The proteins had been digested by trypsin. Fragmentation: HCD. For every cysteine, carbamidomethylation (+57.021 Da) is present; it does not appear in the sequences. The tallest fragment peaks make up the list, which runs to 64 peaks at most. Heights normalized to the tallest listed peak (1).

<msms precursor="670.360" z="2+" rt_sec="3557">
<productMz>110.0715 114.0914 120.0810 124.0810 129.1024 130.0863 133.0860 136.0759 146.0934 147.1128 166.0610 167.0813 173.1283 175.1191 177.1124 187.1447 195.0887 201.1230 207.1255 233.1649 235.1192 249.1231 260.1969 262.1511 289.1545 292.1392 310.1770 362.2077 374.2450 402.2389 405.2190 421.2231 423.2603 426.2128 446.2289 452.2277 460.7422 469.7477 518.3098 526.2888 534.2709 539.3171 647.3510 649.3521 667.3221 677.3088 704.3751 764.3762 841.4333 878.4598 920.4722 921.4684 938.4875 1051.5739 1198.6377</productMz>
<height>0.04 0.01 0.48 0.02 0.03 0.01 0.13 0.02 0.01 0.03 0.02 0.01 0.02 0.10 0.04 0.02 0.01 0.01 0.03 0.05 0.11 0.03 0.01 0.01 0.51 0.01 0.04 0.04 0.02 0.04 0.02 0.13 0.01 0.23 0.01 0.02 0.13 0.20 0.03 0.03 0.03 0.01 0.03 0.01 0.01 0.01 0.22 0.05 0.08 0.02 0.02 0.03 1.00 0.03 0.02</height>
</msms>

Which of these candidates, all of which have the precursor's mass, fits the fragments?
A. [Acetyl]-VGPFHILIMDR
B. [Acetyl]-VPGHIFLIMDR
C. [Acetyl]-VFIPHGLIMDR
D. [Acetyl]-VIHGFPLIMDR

C, [Acetyl]-VFIPHGLIMDR.

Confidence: very likely
Fragment assignments: y1+ = 175.1191, y4+ = 534.2709, y5+ = 647.3510, y6+ = 704.3751, y7+ = 841.4333, y7++ = 421.2231, y8+ = 938.4875, y8++ = 469.7477, y9+ = 1051.5739, y9++ = 526.2888, y10+ = 1198.6377, b2+ = 289.1545, b3+ = 402.2389, y8-H2O+ = 920.4722, y8-NH3+ = 921.4684, y8-H2O++ = 460.7422, a1+ = 114.0914, a3+ = 374.2450, HG internal = 195.0887, PH-CO internal = 207.1255, PH internal = 235.1192, PHG internal = 292.1392, PHGLI internal = 518.3098, PHGLIM internal = 649.3521, imm H = 110.0715, imm F = 120.0810